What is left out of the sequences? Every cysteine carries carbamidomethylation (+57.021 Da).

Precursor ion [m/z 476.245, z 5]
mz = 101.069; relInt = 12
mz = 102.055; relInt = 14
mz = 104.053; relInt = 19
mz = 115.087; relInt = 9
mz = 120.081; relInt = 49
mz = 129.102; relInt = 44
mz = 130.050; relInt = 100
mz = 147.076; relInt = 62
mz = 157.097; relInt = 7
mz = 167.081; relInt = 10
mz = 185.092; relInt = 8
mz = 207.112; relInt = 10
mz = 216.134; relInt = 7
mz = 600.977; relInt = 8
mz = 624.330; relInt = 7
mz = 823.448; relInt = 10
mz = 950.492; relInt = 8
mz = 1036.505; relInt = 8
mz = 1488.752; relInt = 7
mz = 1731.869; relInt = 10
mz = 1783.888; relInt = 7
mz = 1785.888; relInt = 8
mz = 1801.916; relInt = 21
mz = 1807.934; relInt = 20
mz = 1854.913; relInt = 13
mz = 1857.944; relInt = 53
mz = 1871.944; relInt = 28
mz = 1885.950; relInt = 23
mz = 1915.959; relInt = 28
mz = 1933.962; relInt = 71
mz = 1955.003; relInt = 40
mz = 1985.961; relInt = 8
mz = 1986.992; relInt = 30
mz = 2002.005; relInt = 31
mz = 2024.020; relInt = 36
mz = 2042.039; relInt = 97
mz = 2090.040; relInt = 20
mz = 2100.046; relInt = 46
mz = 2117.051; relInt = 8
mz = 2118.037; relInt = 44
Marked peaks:
y1 147.076
b12 1488.752
b14 1731.869
b16 1933.962
b18 2118.037
y1-NH3 130.050
b15-NH3 1785.888
a2 207.112
a18 2090.040
internal-PS-CO 157.097
internal-PS-H2O 167.081
internal-PS 185.092
internal-SK 216.134
immonium M 104.053
immonium F 120.081
Sequences that fit:
1. FSKKSCIVHRMNKDAMPSLQ, 0.90
PTMs: only the fixed ones | Formula: C101H169N31O29S3 | Calculated mass: 2376.1865 Da | Matched intensity: 41% | Protein match: Gastrokine-1 (Gkn1, Q9CR36) | Organism: Mus musculus

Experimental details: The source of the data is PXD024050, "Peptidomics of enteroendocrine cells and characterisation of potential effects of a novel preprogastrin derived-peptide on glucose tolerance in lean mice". Organism(s): Mus musculus. Prep note: protease digestion skipped. Acquisition was done on Q Exactive.